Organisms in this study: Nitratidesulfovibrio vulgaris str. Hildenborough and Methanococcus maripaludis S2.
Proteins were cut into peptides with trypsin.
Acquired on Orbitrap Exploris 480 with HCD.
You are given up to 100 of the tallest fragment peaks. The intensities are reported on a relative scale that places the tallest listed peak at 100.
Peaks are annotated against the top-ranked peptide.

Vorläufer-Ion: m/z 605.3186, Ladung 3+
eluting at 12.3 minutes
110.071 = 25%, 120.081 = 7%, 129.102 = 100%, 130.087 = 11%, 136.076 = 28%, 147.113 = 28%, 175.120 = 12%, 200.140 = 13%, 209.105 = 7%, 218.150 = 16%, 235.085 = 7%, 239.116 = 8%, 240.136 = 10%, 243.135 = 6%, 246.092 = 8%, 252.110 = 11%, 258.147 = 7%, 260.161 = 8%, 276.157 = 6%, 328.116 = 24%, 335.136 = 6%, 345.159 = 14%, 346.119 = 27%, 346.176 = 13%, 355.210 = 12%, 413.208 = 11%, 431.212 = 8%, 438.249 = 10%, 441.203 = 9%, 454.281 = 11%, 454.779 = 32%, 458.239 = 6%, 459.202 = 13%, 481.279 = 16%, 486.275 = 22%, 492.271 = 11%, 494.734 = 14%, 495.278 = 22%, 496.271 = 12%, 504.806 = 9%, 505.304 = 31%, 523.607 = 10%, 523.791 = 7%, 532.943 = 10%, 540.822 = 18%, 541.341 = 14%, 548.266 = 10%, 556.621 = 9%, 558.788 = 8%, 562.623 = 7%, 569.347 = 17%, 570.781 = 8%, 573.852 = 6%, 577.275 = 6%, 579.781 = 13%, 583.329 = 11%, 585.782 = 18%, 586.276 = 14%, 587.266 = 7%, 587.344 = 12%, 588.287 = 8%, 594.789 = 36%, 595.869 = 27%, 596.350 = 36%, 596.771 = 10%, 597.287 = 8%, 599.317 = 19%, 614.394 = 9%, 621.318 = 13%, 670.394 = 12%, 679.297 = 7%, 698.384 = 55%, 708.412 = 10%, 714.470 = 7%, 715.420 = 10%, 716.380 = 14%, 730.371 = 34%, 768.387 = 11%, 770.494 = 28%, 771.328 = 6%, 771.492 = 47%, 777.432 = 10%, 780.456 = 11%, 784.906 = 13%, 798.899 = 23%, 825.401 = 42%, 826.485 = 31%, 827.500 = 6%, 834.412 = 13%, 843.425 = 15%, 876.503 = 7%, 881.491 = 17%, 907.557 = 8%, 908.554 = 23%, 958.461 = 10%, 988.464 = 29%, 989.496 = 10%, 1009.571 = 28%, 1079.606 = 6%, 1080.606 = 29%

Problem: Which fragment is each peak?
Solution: y1+ +K 147.113, y2+ +A 218.150, y3+ +H 355.210, y4+ +H 492.271, y5+ +E 621.318, y6+ +F 768.387, y7+ +G 825.401, y7++ 413.208, y8+ +Y 988.464, y8++ 494.734, y9++ +K 558.788, b5+ 569.347, b6+ +E 698.384, b7+ +K 826.485, b8++ +Y 495.278, b9++ +G 523.791, b12++ +FEH 730.371, b13++ +H 798.899, b14++ +A 834.412, y1-H2O+ 129.102, y1-NH3+ 130.087, y2-H2O+ 200.140, b4-H2O+ 438.249, b8-H2O++ 486.275, a6+ 670.394, parent-H2O+++ 599.317, immonium H 110.071, immonium F 120.081, immonium Y 136.076

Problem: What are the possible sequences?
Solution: LREGLEKYGFEHHAK [0.99]

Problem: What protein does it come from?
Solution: DNA-directed RNA polymerase subunit beta (rpoB1, Q6LXI9, Methanococcus maripaludis), residues 439 to 453.